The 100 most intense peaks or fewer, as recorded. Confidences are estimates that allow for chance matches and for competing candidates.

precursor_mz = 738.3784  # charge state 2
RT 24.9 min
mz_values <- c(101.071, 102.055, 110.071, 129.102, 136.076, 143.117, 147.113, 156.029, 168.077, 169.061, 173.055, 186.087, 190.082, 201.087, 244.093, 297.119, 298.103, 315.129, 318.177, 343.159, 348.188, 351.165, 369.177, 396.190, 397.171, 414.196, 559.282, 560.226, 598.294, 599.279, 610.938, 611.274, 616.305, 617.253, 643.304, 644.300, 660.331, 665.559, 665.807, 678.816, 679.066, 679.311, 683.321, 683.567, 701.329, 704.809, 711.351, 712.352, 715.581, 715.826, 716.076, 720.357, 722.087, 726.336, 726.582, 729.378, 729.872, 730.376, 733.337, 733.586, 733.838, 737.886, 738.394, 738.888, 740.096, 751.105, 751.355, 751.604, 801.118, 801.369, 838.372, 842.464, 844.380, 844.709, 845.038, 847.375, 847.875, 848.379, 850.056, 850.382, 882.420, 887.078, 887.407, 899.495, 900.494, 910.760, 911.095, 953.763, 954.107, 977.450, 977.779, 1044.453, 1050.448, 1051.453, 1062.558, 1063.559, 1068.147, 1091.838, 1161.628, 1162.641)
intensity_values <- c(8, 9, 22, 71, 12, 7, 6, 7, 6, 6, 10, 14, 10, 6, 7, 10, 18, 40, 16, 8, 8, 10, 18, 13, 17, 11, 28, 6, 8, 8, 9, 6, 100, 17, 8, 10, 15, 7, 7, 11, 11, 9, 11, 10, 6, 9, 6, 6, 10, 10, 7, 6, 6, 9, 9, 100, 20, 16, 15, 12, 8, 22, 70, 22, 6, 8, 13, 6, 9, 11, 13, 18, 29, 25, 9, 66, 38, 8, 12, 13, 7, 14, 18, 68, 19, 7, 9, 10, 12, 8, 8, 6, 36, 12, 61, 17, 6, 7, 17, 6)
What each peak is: 147.113 -> y1 +K, 348.188 -> y4 +GSG, 559.282 -> y6 +PN, 616.305 -> y7 +G, 729.378 -> y8 +I, 842.464 -> y9 +L, 899.495 -> y10 +G, 1062.558 -> y11 +Y, 1161.628 -> y12 +V, 186.087 -> b2 +QG, 315.129 -> b3 +E, 414.196 -> b4 +V, 129.102 -> y1-H2O, 598.294 -> y7-H2O, 599.279 -> y7-NH3, 168.077 -> b2-H2O, 169.061 -> b2-NH3, 297.119 -> b3-H2O, 298.103 -> b3-NH3, 396.190 -> b4-H2O, 397.171 -> b4-NH3, 617.253 -> b6-NH3, 101.071 -> a1, 102.055 -> E immonium, 136.076 -> Y immonium, 730.376 -> y8 iso1, 900.494 -> y10 iso1, 1063.559 -> y11 iso1, 1162.641 -> y12 iso1
Assignment: QGEVYGLIGPNGSGK
Reliability: secure, 99%
Monoisotopic mass: 1474.7416 Da | Mass error: +0.4 ppm | Intensity explained: 44% | Cleavages seen: 10 of 14 | From protein: ABC transporter related (Amuc_1760, B2UMM2) | Order not shown by the fragments: Q1-G2, P10-N11, G12-G14

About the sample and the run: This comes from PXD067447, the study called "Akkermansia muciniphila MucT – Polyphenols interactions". Source organism: Akkermansia muciniphila ATCC BAA-835. Conditions of this sample: strain: MucT (ATCC BAA-835); material: cells; medium: basal medium; treatment: vehicle control; time: 21 h. enzyme=trypsin. Instrument: Orbitrap Exploris 480, HCD.